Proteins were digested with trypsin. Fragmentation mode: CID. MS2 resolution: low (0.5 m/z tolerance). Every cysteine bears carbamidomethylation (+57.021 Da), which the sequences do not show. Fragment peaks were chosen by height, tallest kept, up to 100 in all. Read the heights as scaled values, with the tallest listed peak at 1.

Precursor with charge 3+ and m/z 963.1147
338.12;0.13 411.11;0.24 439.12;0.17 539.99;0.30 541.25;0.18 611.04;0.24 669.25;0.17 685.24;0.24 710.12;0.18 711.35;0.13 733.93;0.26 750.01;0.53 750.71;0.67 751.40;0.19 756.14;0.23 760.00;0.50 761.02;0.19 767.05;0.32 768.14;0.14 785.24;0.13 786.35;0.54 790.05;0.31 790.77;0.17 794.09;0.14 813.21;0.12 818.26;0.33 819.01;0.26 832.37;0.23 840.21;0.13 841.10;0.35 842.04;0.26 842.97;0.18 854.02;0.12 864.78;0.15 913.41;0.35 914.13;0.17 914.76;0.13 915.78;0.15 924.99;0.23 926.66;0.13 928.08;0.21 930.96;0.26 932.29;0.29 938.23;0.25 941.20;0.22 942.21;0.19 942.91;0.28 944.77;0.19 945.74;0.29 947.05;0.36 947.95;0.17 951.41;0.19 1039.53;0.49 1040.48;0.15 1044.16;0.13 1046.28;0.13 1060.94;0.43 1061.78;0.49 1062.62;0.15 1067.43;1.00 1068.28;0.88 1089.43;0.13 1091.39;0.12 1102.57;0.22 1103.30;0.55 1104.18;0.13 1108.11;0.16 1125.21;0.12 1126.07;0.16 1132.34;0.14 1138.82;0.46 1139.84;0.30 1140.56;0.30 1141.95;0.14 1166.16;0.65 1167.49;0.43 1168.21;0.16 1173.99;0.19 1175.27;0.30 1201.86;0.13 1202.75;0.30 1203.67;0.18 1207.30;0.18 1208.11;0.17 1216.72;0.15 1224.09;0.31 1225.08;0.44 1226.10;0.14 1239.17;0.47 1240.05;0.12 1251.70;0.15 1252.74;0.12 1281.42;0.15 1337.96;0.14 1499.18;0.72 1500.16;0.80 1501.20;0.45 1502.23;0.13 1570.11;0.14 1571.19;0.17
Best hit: M[+15.9949]GYAPEEETTVLELTYNYGVAEYTK
Probability: 99%
Precursor mass error: +2.3 ppm; Backbone bonds with an ion: 9 of 24; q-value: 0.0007; Neutral mass: 2886.322 Da; Peptide ends: one end was not made by the enzyme; Order not shown by the fragments: M1-A4, P5-L12, L14-T15, Y16-Y18, Y23-K25
Marked peaks: 411.11 [y3]; 539.99 [y4]; 1225.08 [y21++]; 439.12 [b4]; 669.25 [b12++]; 733.93 [b13++]; 841.10 [b15++]; 1060.94 [b18++]; 1089.43 [b19++]; 1138.82 [b20++]; 1239.17 [b22++]; 913.41 [b16-H2O++ or y8-NH3]